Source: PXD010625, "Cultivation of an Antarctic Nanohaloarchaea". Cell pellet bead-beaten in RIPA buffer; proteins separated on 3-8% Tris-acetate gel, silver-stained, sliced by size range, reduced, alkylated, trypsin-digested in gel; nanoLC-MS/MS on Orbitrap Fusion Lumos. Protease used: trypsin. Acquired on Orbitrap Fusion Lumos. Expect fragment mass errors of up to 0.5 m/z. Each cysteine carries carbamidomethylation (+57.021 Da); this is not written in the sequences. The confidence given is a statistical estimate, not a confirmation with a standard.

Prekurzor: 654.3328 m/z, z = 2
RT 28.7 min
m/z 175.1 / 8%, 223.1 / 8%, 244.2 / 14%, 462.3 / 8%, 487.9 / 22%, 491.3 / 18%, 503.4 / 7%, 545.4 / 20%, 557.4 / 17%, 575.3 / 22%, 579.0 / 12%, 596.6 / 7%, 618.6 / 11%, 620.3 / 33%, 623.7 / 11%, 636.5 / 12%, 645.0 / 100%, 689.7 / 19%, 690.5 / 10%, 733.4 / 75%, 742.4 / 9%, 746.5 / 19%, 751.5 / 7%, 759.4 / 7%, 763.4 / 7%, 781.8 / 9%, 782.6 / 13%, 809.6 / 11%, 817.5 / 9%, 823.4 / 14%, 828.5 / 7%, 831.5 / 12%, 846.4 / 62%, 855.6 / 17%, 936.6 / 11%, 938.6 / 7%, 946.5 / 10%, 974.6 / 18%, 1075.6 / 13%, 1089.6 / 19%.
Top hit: AFDKLLEGSGDR (prob. 99%)
Elemental formula: C56H90N16O20
Monoisotopic mass: 1306.6517 Da
Precursor mass error: -0.5 ppm
Matched intensity: 61%
Backbone bonds with an ion: 7 of 11
Residues the ladder does not order: A1-F2, G8-D11
Identified fragments: {"175.1": "y1", "462.3": "b4", "487.9": "y9^2+", "491.3": "y5", "545.4": "y10^2+", "557.4": "b5-18", "575.3": "b5", "620.3": "y6", "645.0": "precursor-18^2+", "733.4": "y7", "817.5": "b7", "828.5": "y8-18", "846.4": "y8", "974.6": "y9", "1089.6": "y10"}